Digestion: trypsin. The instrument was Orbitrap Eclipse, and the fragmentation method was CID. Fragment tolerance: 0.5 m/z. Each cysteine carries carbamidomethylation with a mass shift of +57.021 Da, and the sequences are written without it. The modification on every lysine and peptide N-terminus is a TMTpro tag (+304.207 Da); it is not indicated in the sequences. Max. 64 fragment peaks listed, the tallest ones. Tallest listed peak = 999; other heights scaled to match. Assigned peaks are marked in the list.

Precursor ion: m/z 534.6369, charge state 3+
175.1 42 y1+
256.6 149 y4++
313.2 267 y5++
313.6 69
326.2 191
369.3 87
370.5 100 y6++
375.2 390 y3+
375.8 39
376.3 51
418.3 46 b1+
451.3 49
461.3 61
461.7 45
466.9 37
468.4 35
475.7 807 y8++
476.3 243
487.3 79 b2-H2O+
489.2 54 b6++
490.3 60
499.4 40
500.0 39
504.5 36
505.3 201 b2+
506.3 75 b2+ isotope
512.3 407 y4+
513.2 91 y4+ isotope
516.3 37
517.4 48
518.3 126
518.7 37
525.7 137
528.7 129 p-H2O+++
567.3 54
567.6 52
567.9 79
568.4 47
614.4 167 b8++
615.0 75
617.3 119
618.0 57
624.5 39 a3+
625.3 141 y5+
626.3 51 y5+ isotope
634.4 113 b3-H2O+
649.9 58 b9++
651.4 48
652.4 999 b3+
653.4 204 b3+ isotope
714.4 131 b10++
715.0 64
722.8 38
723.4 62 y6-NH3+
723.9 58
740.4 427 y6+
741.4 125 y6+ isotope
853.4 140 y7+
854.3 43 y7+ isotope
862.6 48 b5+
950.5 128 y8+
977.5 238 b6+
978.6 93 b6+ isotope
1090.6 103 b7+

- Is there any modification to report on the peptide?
  No, nothing to report.

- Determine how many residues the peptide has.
  Residues: 11.

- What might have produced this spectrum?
  LSFPLDIHAER (0.99)

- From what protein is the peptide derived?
  Alpha-mannosidase (KY5_7387, A0A291QLT5), residues 780 to 790.

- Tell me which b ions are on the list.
  b1, b2, b3, b5, b6, b7, b8, b9 and b10.

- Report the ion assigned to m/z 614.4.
  m/z 614.4 represents b8++, namely the first 8 residues (LSFPLDIH), charge 2+.

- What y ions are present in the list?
  y1, y3, y4, y5, y6, y7 and y8.